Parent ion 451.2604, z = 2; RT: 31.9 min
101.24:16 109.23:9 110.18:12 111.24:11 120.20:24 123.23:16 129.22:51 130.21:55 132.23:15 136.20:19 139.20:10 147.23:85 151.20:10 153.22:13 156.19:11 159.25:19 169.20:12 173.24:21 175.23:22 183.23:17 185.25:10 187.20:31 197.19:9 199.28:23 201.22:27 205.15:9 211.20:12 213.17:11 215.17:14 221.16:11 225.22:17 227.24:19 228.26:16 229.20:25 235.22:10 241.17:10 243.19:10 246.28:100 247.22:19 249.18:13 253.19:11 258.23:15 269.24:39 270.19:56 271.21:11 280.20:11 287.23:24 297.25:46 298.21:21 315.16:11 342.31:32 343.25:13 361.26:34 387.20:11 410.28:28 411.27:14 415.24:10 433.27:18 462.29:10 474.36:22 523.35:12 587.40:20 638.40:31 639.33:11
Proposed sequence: QWLIDVK (confident, 99%)
PTMs: none
Chemical formula: C43H68N10O11
Calculated monoisotopic mass: 900.5069 Da
Mass error: -0.7 ppm
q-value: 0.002
Protein's organism: Apis mellifera
Precursor neutral mass: 900.506 Da
Residues the ladder does not order: Q1-W2
Peak assignments: y2 (246.28), y1 (147.23), y1-H2O (129.22), b2-H2O (297.25), y3 (361.26), b5-H2O (638.40), b3-H2O (410.28), a2 (287.23), y4 (474.36), y5 (587.40), immonium W (159.25), b4-H2O (523.35), b2 (315.16)

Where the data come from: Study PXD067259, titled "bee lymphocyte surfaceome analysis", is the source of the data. The sample was taken from Apis mellifera. Sample details: material: hemocytes; extract: cell-surface tryptic shaving peptides. Protease: trypsin. Fragmentation: HCD; instrument: Orbitrap Exploris 240. Expect fragment mass errors of up to 0.5 m/z.